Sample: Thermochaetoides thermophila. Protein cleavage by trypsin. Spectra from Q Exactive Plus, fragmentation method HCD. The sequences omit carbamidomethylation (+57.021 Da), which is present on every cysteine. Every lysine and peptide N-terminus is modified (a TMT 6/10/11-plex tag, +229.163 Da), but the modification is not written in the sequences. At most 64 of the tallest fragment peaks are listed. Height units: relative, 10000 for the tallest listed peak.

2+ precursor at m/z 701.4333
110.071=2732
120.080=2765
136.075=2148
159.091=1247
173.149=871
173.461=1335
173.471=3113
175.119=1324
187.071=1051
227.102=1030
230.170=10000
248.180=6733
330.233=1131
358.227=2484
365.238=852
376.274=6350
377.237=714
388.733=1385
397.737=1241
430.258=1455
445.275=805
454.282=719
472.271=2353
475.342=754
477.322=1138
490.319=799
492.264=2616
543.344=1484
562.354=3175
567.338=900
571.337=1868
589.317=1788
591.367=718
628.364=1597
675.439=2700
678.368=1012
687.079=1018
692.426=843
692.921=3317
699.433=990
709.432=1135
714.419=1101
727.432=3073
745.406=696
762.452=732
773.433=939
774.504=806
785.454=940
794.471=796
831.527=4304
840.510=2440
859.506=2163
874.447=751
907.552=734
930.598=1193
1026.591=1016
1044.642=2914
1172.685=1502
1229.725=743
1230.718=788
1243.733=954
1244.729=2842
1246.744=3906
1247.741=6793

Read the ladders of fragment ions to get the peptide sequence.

The precursor sits at m/z 701.4333 with charge 2+, so the neutral mass is 1400.852 Da.

y series (read from the C-terminus; start 19.018, water plus a proton):
y1 376.274: +357.256 = K(+229.16)
y2 562.354: +186.080 = W
y3 675.439: +113.085 = L/I
y4 774.504: +99.065 = V
y5 831.527: +57.023 = G
y6 930.598: +99.071 = V
y7 1044.642: +114.044 = N
Remainder from the last y ion to MH+: 357.22 = Q with the terminal +229.16

The b series is read from the N-terminus and starts from a proton (1.007):
b1 358.227: +357.220 = Q with the terminal +229.16
b2 472.271: +114.044 = N
b3 571.337: +99.066 = V
b4 628.364: +57.027 = G
b5 727.432: +99.068 = V
b6 840.510: +113.078 = L/I
b7 1026.591: +186.081 = W
The gap from the last b ion to the whole peptide (MH+, less water) is 357.26, which corresponds to K(+229.16)

Peptide match QNVGVLWK; calc. mass 1400.855 Da. The masses do not tell L from I, so that choice is not read from the ladders.

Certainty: 0.99
Assigned peaks: 159.091 imm. W; 230.170 cleaved tag; 330.233 a1; 358.227 b1; 376.274 y1; 472.271 b2; 543.344 a3; 562.354 y2; 571.337 b3; 628.364 b4; 675.439 y3; 692.426 precursor-H2O^2+; 692.921 precursor-NH3^2+; 699.433 a5; 727.432 b5; 774.504 y4; 831.527 y5; 840.510 b6; 930.598 y6; 1026.591 b7; 1044.642 y7